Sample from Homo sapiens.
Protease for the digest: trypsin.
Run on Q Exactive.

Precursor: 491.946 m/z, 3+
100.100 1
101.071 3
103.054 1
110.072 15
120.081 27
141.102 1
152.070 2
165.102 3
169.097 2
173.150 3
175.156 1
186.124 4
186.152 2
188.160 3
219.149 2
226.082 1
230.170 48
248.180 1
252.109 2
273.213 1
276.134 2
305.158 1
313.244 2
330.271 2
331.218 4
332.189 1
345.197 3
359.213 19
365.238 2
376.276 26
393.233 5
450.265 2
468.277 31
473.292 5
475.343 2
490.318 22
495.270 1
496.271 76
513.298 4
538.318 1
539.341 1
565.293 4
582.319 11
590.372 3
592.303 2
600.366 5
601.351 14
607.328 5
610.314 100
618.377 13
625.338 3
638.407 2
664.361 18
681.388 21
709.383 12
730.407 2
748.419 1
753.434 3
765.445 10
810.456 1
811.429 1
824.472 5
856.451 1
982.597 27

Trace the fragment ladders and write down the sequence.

The precursor, m/z 491.946 with charge state 3+, has neutral mass 1472.816 Da.

y ions, from the C-terminus, starting at water plus a proton (19.018):
y1 376.276: +357.258 = K(+229.16)
y2 490.318: +114.042 = N
y3 618.377: +128.059 = Q
y4 765.445: +147.068 = F
Between the last y ion and the whole peptide (MH+): 708.38 = a gap that this step does not resolve

Here is the b series, read from the N-terminus and starting from a proton (1.007):
b1 359.213: +358.206 = E with the terminal +229.16
b2 496.271: +137.058 = H
b3 610.314: +114.043 = N
b4 709.383: +99.069 = V
b5 856.451: +147.068 = F
How far from the last b ion to MH+ minus water? 599.36 = a gap that this step does not resolve

Match = [+229.1629]-EHNVFQNK[+229.1629], mass (calc.) = 1472.814 Da.

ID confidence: 99%
Ions assigned: 101.071 (Imm-Q), 110.072 (Imm-H), 120.081 (Imm-F), 230.170 (tag ion), 252.109 (internal HN), 276.134 (internal FQ), 331.218 (a1), 359.213 (b1), 376.276 (y1), 468.277 (a2), 473.292 (y2-NH3), 490.318 (y2), 496.271 (b2), 582.319 (a3), 592.303 (b3-H2O), 600.366 (y3-H2O), 601.351 (y3-NH3), 610.314 (b3), 618.377 (y3), 681.388 (a4), 709.383 (b4), 748.419 (y4-NH3), 765.445 (y4), 856.451 (b5)